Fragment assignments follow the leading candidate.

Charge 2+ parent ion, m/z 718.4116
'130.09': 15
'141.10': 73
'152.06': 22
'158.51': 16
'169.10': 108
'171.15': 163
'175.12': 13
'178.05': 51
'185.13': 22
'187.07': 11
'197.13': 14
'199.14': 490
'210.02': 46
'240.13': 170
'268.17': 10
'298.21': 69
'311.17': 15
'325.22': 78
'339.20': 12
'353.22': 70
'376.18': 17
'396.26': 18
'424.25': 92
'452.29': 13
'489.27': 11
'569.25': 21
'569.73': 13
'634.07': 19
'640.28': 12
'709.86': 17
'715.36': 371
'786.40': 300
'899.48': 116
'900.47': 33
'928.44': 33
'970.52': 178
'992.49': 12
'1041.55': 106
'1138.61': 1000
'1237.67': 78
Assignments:
| m/z | ion |
|---|---|
| 376.18 | y3 |
| 489.27 | y4 |
| 715.36 | y6 |
| 786.40 | y7 |
| 899.48 | y8 |
| 970.52 | y9 |
| 1041.55 | y10 |
| 1138.61 | y11 |
| 1237.67 | y12 |
| 199.14 | b2 |
| 298.21 | b3 |
| 130.09 | y1-NH3 |
| 171.15 | a2 |
| 141.10 | int PA-CO |
| 169.10 | int PA |
| 185.13 | int AI |
| 197.13 | int VP |
| 240.13 | int PAA |
| 268.17 | int VPA |
| 339.20 | int VPAA |
| 353.22 | int PAAI |
| 424.25 | int PAAIA |
Suggested sequence: VVVPAAIAPEINDK - very high, 99%
Mods: none; Formula: C65H110N16O20; Calculated monoisotopic mass: 1434.8082 Da; Precursor error: +0.3 ppm; Matched intensity: 89%; Backbone bonds with an ion: 9 of 13; Protein match: D-alanine--D-alanine ligase A (ddlA, P0A6J9); Protein's organism: Escherichia coli

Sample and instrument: Sample source (organism): Escherichia coli. Cleaved with trypsin. Acquisition was done on Q Exactive Plus. Fragments with a clear isotope pattern were recalculated as singly charged ions.